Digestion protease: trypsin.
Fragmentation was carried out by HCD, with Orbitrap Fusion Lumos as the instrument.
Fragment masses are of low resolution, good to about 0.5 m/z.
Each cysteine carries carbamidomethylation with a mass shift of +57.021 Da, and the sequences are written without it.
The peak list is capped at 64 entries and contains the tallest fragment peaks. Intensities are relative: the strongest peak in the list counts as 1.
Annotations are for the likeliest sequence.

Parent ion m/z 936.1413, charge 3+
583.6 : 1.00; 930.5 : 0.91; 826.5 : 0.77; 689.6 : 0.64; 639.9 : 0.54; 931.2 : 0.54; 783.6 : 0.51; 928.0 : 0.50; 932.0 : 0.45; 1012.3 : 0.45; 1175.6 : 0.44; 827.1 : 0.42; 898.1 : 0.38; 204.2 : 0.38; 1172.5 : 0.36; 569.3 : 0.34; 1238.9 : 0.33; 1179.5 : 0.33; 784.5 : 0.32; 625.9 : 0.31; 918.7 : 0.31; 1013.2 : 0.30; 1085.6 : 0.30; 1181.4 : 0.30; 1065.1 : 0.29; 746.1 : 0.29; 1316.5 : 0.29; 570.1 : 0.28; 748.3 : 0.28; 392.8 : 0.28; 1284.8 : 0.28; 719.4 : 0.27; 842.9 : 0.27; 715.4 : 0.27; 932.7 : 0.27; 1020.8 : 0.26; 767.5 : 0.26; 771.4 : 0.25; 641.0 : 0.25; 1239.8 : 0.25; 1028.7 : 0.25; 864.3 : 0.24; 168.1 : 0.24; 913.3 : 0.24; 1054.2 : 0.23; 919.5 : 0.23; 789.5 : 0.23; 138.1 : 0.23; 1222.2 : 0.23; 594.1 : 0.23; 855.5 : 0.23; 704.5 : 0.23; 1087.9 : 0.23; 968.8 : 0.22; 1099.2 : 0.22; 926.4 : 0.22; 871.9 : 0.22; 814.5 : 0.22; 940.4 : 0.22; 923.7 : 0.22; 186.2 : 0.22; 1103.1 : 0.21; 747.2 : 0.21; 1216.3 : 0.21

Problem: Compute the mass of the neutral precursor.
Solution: The neutral mass is 2805.402 Da, from (m/z − 1.00728) × 3.

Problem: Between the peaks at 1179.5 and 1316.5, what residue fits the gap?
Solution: A difference of 137.0 is observed; it matches histidine (H), residue mass 137.1.

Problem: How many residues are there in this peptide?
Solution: It contains 23 residues.

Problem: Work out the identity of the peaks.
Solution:
mz,ion
748.3,y6
1179.5,y10
1316.5,y11 +H
715.4,y12++ +I
1012.3,y17++
898.1,y22+++
186.2,b3++ +DRV
392.8,b6++ +YIH
1028.7,b8 +PF
583.6,b9++ +H
639.9,b10++ +L
689.6,b11++ +V
746.1,b12++ +I
814.5,b13++ +H
871.9,b14++ +N
783.6,b19+++
1238.9,b20++ +Q
826.5,b20+++
767.5,b6-NH3
930.5,prec-H2O+++

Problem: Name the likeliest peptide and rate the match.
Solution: DRVYIHPFHLVIHNESTCEQLAK
Match probability: 0.99

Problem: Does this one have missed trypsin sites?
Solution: 1, C-terminal to R2.

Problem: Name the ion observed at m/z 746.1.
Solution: m/z: 746.1 | Ion: b12++ | Description: the first 12 residues (DRVYIHPFHLVI), charge 2+